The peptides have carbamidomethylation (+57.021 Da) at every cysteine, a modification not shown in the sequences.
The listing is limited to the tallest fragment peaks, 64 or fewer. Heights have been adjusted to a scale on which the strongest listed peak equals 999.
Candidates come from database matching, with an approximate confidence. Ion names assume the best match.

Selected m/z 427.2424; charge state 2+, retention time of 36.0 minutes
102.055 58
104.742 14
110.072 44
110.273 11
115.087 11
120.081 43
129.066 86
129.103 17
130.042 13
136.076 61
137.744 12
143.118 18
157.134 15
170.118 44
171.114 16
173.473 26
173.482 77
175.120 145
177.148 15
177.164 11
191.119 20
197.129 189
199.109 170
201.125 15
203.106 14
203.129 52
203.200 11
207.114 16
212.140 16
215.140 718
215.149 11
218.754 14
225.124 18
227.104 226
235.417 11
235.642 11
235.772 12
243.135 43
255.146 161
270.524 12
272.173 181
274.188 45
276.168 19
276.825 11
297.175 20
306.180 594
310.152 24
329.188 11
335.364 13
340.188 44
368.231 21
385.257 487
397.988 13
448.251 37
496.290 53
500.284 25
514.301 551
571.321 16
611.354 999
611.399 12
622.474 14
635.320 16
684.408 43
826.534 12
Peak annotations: {"175.12": "y1 +R", "272.17": "y2 +P", "385.26": "y3 +L", "514.30": "y4 +E", "611.35": "y5 +P", "306.18": "y5++", "243.14": "b2 +EI", "340.19": "b3 +P", "255.15": "y2-NH3", "368.23": "y3-NH3", "496.29": "y4-H2O", "297.18": "y5-H2O++", "225.12": "b2-H2O", "102.06": "a1", "215.14": "a2", "199.11": "internal PE-CO", "227.10": "internal PE"}
Peptide candidates: {"EIPELPR": "99%"}
Formula: C38H64N10O12; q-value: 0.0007; Observed mass: 852.470 Da

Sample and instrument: Organism of origin: Nitratidesulfovibrio vulgaris str. Hildenborough. The sample: strain: Hildenborough DSM 644; material: whole cell pellet; treatment: no sulfamethoxazole; dose: 0 µM; medium: hydrogen, acetate, sulfate; time: day 31, late stationary phase; extract: tryptic digest of crude extract. The protease used was trypsin. Fragment spectra were generated by HCD and measured on Orbitrap Fusion.